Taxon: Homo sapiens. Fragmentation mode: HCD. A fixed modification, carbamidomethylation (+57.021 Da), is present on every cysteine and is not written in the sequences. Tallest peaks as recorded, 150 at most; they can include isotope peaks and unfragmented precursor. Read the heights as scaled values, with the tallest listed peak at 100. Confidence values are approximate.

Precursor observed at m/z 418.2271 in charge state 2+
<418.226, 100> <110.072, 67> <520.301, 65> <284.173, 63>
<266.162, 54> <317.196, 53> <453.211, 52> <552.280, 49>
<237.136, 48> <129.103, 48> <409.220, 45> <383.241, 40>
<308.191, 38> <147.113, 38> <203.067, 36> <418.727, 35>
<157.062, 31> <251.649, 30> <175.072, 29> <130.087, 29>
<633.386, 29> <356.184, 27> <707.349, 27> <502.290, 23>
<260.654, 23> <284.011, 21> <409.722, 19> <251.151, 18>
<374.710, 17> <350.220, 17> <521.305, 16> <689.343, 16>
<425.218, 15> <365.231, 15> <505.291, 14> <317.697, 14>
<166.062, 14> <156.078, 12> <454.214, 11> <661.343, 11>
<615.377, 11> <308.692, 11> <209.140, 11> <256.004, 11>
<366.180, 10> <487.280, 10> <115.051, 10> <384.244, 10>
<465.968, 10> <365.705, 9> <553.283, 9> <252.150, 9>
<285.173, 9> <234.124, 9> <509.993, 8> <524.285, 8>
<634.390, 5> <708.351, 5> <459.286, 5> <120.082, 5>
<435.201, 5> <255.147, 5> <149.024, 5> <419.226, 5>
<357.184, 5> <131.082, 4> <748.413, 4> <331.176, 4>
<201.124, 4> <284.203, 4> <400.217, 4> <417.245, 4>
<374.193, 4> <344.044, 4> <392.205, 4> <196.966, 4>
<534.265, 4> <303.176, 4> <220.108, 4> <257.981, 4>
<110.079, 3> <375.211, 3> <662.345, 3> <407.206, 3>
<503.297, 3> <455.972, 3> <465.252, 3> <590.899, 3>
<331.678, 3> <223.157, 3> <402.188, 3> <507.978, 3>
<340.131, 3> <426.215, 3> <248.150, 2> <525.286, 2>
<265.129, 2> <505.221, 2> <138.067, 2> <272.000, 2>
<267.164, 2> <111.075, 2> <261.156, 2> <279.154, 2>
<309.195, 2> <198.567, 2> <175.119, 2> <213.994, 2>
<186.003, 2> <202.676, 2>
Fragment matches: y1 +K 147.113; y2 +H 284.173; y3 +V 383.241; y4 +H 520.301; y4++ 260.654; y5 +I 633.386; y5++ 317.196; y6 +D 748.413; y6++ 374.710; b2 +SD 203.067; b4 +IH 453.211; b5 +V 552.280; b6 +H 689.343; y1-H2O 129.103; y1-NH3 130.087; y2-H2O 266.162; y3-H2O 365.231; y4-H2O 502.290; y6-H2O++ 365.705; b4-H2O 435.201; b5-H2O 534.265; a2 175.072; a4 425.218; a5 524.285; a6 661.343; prec-H2O++ 409.220; prec++ 418.226; internal HV-CO 209.140; internal IH-CO 223.157; internal HV 237.136; internal IH 251.151; internal IHV 350.220; internal DIH 366.180; internal HVH 374.193; internal IHVH 487.280; immonium H 110.072; immonium H 13C 111.075; y4++ 13C 261.156; y2-H2O 13C 267.164; y2 13C 285.173; y5++ 13C 317.697; y6++ 13C 375.211; y3 13C 384.244; prec-H2O++ 13C 409.722; prec++ 13C 418.727; prec++ 13C2 419.226; b4 13C 454.214; y4-H2O 13C 503.297; y4 13C 521.305; a5 13C 525.286; b5 13C 553.283; y5 13C 634.390; a6 13C 662.345
Proposed peptides:
- SDIHVHK (very high, 99%)
Modifications: none
Share of listed intensity explained: 74%
Bonds covered: 6 of 6
Source protein: COP9 signalosome complex subunit 6 (COPS6, Q7L5N1)
Location: 134-140
Organism: Homo sapiens
Precursor neutral mass: 834.440 Da